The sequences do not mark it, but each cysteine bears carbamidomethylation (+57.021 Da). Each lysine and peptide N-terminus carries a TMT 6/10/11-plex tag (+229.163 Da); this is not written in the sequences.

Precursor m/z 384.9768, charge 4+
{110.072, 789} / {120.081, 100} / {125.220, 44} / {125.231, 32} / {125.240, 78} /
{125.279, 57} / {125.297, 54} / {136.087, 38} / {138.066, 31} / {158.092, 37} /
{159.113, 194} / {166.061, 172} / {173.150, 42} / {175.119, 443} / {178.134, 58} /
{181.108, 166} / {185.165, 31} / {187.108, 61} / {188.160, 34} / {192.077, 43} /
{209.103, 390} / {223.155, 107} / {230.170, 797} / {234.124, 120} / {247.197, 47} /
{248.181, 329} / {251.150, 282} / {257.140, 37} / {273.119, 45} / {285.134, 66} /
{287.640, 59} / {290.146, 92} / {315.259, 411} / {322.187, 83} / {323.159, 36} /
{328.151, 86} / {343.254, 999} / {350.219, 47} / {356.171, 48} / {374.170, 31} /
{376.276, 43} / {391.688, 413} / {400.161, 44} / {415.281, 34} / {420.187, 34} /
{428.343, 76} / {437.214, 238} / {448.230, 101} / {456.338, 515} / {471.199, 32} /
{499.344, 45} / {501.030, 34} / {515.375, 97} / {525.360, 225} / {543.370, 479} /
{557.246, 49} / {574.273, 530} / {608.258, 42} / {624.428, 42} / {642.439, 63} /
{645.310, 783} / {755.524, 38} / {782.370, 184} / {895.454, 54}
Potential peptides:
* LLSVLHAHFDR	99%
PTMs: only the fixed ones
Mass error: +0.4 ppm
Intensity explained: 86%
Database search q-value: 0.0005
Species: Gadus morhua
Measured neutral mass: 1535.878 Da
Residues whose order the peaks leave open: none
Peak identities: 343.254 -> b1, 230.170 -> whole tag, 110.072 -> Imm-H, 645.310 -> y5, 574.273 -> y4, 456.338 -> b2, 543.370 -> b3, 175.119 -> y1, 391.688 -> y6^2, 315.259 -> a1, 209.103 -> internal-HA, 251.150 -> internal-LH, 437.214 -> y3, 525.360 -> b3-H2O, 159.113 -> internal-SV-CO, 782.370 -> y6, 181.108 -> internal-HA-CO, 223.155 -> internal-LH-CO, 448.230 -> y7^2, 120.081 -> Imm-F, 515.375 -> a3, 290.146 -> y2, 322.187 -> internal-LHA, 428.343 -> a2, 285.134 -> internal-HF, 642.439 -> b4, 187.108 -> internal-SV, 287.640 -> y4^2, 895.454 -> y7, 557.246 -> y4-NH3, 356.171 -> internal-AHF, 350.219 -> internal-VLH, 273.119 -> y2-NH3, 400.161 -> internal-HFD, 624.428 -> b4-H2O, 755.524 -> b5, 158.092 -> y1-NH3, 257.140 -> internal-HF-CO, 323.159 -> y5^2, 420.187 -> y3-NH3, 471.199 -> internal-AHFD

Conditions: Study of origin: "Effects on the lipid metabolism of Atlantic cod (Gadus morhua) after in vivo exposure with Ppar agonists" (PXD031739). The sample comes from Gadus morhua. Proteolysis was carried out with trypsin. Fragmentation was carried out by HCD, with Q Exactive as the instrument.